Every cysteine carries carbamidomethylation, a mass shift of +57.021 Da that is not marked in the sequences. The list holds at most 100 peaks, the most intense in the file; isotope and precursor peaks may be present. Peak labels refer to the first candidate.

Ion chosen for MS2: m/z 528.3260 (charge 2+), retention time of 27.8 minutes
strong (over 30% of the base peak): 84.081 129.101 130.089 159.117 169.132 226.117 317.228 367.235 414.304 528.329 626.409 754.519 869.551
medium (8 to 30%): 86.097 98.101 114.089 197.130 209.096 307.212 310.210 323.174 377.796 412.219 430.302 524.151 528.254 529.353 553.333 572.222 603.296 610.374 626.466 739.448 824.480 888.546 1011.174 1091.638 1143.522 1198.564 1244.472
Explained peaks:
317.228 → y3
430.302 → y4
626.409 → y6
754.519 → y7
869.551 → y8
739.448 → b7
129.101 → y1-H2O
130.089 → y1-NH3
412.219 → b4-H2O
159.117 → a2
528.329 → parent²⁺
310.210 → int(PVI)
367.235 → int(PVIG)
84.081 → imm K-NH3
86.097 → imm L/I
Likeliest peptide: SVDKPVIGLK
Estimated confidence: 0.99
Mods: none; Elemental formula: C48H86N12O14; Precursor mass error: -1.1 ppm; Intensity explained: 49%; Backbone bonds with an ion: 5 of 9; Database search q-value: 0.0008; Residues whose order the peaks leave open: S1-V2, P5-V6, G8-K10

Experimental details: Digestion enzyme: trypsin.